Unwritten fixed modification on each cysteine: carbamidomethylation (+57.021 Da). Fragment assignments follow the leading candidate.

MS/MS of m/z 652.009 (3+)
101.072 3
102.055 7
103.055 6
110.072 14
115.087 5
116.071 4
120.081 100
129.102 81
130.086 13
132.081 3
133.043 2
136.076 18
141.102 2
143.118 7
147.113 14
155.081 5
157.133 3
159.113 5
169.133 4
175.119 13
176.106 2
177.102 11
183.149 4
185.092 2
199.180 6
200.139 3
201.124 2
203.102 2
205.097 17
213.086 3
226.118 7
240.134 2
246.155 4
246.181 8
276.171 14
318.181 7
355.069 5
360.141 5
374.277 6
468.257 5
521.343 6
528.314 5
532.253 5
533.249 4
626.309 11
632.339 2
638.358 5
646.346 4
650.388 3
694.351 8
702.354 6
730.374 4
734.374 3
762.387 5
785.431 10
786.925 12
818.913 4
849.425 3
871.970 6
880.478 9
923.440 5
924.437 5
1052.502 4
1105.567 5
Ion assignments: {"y1 +K": 147.113, "y2 +V": 246.181, "y3 +K": 374.277, "y4 +F": 521.343, "y5 +E": 650.388, "y7 +TE": 880.478, "y12²⁺": 762.387, "y13²⁺ +I": 818.913, "b2 +FG": 205.097, "b3 +I": 318.181, "b7": 849.425, "y1-H2O": 129.102, "y1-NH3": 130.086, "y13-CH4SO²⁺": 786.925, "b7-CH4SO": 785.431, "a2": 177.102, "internal-TEE": 360.141, "internal-IM[Oxidation]RD": 532.253, "immonium Q": 101.072, "immonium E": 102.055, "immonium F": 120.081}
ID: FGIIM[Oxidation]RDPQTEEFKVK, 99%
Elemental formula: C88H140N22O26S; Matched intensity: 59%; Cleavages seen: 10 of 15; Protein's organism: Homo sapiens; Neutral mass: 1953.005 Da

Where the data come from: Species sampled: Homo sapiens. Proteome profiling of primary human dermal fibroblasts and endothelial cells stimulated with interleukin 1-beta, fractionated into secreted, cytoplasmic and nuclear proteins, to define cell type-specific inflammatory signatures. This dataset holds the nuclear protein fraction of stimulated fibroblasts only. Digest: trypsin. Note that fragmentation was by HCD.